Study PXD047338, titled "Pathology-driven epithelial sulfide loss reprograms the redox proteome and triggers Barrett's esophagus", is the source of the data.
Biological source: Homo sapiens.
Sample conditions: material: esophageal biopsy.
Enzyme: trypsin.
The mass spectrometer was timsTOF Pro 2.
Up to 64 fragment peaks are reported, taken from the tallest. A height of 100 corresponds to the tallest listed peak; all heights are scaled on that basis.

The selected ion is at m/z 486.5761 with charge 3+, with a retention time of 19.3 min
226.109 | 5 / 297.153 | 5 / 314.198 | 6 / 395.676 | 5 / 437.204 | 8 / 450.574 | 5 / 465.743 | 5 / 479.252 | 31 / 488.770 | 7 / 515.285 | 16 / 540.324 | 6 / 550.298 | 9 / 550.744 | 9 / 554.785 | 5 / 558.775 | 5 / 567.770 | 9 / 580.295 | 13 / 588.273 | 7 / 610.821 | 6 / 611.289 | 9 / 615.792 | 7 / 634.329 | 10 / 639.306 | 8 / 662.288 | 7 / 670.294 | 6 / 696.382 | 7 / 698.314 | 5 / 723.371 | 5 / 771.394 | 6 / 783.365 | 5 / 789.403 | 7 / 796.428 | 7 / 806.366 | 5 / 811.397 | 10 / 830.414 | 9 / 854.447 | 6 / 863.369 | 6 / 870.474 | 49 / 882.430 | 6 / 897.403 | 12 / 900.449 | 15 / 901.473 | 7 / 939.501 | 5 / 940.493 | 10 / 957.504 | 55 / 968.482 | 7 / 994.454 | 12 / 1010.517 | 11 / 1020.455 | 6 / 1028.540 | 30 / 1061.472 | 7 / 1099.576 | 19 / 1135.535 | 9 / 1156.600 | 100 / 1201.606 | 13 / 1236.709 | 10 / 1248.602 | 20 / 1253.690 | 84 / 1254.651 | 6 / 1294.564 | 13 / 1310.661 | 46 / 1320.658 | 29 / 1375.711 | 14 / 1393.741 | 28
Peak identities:
314.198: y5(2+)
870.474: y8
957.504: y9
479.252: y9(2+)
1028.540: y10
1099.576: y11
550.298: y11(2+)
1156.600: y12
1310.661: y14
796.428: y7-NH3
939.501: y9-H2O
1010.517: y10-H2O
1294.564: b14-NH3
297.153: int. PGAA
Candidate: M(ox)GPGAASGGERPNLK
Confidence: 0.99
PTMs: oxidation on M1
Molecular formula: C59H100N20O21S
Monoisotopic mass: 1456.7093 Da
Cleavages seen: 7 of 14
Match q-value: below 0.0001
Neutral mass: 1456.706 Da